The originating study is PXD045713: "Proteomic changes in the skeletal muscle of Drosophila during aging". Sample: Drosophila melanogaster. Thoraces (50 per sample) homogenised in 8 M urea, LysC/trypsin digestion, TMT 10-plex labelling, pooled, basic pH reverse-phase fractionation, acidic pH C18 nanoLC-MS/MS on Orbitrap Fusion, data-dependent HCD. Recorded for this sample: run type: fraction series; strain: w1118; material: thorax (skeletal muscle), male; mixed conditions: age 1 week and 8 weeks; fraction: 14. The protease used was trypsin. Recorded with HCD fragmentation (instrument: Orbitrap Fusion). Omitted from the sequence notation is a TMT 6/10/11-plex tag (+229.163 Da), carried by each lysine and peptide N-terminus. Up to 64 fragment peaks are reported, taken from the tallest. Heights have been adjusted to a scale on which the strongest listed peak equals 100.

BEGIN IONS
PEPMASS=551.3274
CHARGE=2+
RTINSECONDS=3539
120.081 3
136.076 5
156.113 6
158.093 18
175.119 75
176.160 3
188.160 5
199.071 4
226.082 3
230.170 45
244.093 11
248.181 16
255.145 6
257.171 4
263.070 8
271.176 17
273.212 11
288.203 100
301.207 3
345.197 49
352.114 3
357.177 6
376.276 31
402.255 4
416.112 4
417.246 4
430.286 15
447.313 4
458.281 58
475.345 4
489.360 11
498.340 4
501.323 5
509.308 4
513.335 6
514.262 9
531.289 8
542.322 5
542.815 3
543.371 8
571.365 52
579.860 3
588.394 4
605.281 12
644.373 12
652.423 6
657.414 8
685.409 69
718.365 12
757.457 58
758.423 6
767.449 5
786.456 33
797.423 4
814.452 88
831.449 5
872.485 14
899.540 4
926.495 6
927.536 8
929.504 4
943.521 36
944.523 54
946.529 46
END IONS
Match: DLINELR, probability 99%
Modifications: only the fixed ones
Share of listed intensity explained: 68%
Bonds covered: 6 of 6
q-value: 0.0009
From protein: Nuclear pore complex protein Nup88 (mbo, Q9GYU8)
Position in protein: 373-379
Organism: Drosophila melanogaster
Observed mass: 1100.640 Da
Order not shown by the fragments: none
Matched peaks:
mz,ion
175.119,y1
288.203,y2
417.246,y3
531.289,y4
644.373,y5
757.457,y6
345.197,b1
458.281,b2
571.365,b3
685.409,b4
814.452,b5
927.536,b6
158.093,y1-NH3
271.176,y2-NH3
514.262,y4-NH3
797.423,b5-NH3
430.286,a2
543.371,a3
657.414,a4
786.456,a5
899.540,a6
542.322,prec-H2O^2
542.815,prec-NH3^2
226.082,int. NE-H2O
244.093,int. NE
357.177,int. INE
230.170,tag ion